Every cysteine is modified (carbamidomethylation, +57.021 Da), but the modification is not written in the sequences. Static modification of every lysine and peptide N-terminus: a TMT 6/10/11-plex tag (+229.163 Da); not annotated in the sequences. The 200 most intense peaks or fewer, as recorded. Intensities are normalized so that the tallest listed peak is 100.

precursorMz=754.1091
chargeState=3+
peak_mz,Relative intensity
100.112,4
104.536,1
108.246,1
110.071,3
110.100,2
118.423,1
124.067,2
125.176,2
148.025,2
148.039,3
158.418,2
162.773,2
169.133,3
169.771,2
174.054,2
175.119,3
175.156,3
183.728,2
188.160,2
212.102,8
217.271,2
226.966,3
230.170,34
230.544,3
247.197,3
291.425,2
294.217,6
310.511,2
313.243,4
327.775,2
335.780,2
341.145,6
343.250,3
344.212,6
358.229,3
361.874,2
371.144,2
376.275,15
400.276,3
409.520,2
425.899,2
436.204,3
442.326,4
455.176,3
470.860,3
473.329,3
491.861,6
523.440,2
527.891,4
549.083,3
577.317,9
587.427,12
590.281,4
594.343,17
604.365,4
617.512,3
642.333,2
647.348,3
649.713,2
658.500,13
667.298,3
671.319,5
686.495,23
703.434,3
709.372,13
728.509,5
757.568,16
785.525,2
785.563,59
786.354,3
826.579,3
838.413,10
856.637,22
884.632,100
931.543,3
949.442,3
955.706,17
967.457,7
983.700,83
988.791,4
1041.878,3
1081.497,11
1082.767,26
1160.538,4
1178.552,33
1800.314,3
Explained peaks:
212.102	int PN
230.170	cleaved tag
294.217	b1^2
341.145	int PNE
376.275	y1
577.317	y2-NH3
587.427	b1
594.343	y2
658.500	a2
686.495	b2
709.372	y3
757.568	a3
785.563	b3
838.413	y4
856.637	a4
884.632	b4
949.442	y5-H2O
955.706	a5
967.457	y5
983.700	b5
1081.497	y6
1082.767	b6
1160.538	y7-H2O
1178.552	y7
Possible peptides:
  KVVVVVPNEEDW[+31.9898]K (good)
Mods: dioxidation on W12
Calculated mass: 2259.3083 Da
Mass error: -1.3 ppm
Bonds covered: 12 of 12
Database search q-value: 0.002
Species: Mus musculus

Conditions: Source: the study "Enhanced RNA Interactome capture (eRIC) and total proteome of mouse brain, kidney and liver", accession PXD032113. This sample is of Mus musculus origin. Sample conditions: strain: C57BL/6J; genotype: wild type. enzyme=trypsin. Instrument for these spectra: Orbitrap Fusion Lumos.